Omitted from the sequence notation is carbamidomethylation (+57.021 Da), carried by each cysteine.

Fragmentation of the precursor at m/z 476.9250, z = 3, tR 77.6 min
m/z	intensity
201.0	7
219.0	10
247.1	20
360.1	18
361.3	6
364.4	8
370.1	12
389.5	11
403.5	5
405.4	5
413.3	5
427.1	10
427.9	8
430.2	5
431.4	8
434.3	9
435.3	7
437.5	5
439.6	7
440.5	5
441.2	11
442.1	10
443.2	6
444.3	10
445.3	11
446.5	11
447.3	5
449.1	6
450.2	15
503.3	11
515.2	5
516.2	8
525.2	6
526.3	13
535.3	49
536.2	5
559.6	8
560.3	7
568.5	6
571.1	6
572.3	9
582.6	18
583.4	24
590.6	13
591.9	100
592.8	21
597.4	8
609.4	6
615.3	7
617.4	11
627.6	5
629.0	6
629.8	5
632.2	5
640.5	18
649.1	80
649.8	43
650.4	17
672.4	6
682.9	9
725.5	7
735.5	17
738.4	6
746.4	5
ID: MDLLPLHM(ox)GLHK(+8)
How sure: secure, 99%
Next best: none
Mods: oxidation on M8 and a heavy SILAC label on K12; Molecular formula: C57[13C]6H105N15[15N]2O16S2; Theoretical neutral mass: 1427.7509 Da; Precursor error: +1.6 ppm; Intensity explained: 39%; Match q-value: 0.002; From protein: Protein-glutamine gamma-glutamyltransferase 2 (TGM2, P21980); Precursor neutral mass: 1427.753 Da; Stretches of unproven order: L4-P5, M8-G9, L10-K12
Ions assigned:
201.0	7	n/a
219.0	10	a2
247.1	20	b2
360.1	18	b3
361.3	6	n/a
364.4	8	n/a
370.1	12	n/a
389.5	11	n/a
403.5	5	n/a
405.4	5	y3
413.3	5	n/a
427.1	10	n/a
427.9	8	n/a
430.2	5	y7^2
431.4	8	n/a
434.3	9	n/a
435.3	7	n/a
437.5	5	n/a
439.6	7	n/a
440.5	5	n/a
441.2	11	n/a
442.1	10	n/a
443.2	6	n/a
444.3	10	y4-18
445.3	11	y4-17 or a4
446.5	11	n/a
447.3	5	n/a
449.1	6	n/a
450.2	15	n/a
503.3	11	n/a
515.2	5	n/a
516.2	8	n/a
525.2	6	n/a
526.3	13	n/a
535.3	49	y9^2
536.2	5	n/a
559.6	8	n/a
560.3	7	n/a
568.5	6	n/a
571.1	6	n/a
572.3	9	n/a
582.6	18	n/a
583.4	24	n/a
590.6	13	n/a
591.9	100	y10^2
592.8	21	n/a
597.4	8	n/a
609.4	6	y5
615.3	7	n/a
617.4	11	n/a
627.6	5	n/a
629.0	6	n/a
629.8	5	n/a
632.2	5	n/a
640.5	18	n/a
649.1	80	y11^2
649.8	43	n/a
650.4	17	n/a
672.4	6	n/a
682.9	9	n/a
725.5	7	n/a
735.5	17	n/a
738.4	6	n/a
746.4	5	y6

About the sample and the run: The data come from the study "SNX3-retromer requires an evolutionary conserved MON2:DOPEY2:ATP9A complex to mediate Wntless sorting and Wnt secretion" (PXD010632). The sample was taken from Homo sapiens. Recorded for this sample: strain: RPE-1; material: cell lysate; extract: GFP nanotrap immunoprecipitation; silac channels: GFP (light), GFP-SNX3 (medium), GFP-SNX12 (heavy). Enzyme: trypsin. Instrument used: LTQ Orbitrap Velos. Fragmentation used: CID. Fragment masses are of low resolution, good to about 0.5 m/z.